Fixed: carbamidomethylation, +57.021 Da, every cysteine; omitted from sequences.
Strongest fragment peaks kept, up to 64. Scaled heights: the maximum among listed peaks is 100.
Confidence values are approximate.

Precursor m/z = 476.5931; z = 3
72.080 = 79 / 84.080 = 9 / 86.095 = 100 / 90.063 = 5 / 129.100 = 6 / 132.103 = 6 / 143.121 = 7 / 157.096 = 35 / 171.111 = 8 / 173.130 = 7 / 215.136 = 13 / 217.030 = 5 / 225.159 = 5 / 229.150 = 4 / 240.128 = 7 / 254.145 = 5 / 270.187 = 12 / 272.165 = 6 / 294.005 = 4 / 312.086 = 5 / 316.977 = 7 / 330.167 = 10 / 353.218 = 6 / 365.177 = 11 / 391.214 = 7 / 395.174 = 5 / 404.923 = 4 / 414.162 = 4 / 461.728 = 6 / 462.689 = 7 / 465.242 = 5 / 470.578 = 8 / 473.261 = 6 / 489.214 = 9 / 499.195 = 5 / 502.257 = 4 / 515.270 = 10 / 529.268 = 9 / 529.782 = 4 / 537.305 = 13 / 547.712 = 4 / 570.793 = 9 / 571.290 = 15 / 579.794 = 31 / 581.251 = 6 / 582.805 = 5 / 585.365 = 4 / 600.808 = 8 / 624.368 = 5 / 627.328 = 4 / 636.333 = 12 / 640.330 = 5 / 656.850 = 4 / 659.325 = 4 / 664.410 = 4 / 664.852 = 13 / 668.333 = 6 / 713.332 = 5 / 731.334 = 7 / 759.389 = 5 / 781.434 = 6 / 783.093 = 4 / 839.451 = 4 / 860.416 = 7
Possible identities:
  VGLTGLT[Formyl]VAEHFR: about even
  VGLT[Formyl]GLTVAEHFR: less likely
The fragments leave the site open.
Ion assignments (best match):
  659.33 y5
  330.17 y5^2
  529.27 y9^2
  579.79 y10^2
  636.33 y11^2
  664.85 y12^2
  157.10 b2
  627.33 b12^2
  570.79 y10-H2O^2
  571.29 y10-NH3^2
  353.22 b4-H2O
  129.10 a2
  171.11 int. GL
  215.14 int. LT
  72.08 V immonium
  86.10 L/I immonium

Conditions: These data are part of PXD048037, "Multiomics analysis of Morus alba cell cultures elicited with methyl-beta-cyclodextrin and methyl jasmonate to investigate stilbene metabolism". Taxonomy: Morus alba. Experimental condition: material: suspension culture cells; extract: total protein, phenol extraction, tryptic digest. The sample was digested using trypsin. The fragmentation method was CID, and the measurements were made on 6550 iFunnel Q-TOF LC/MS.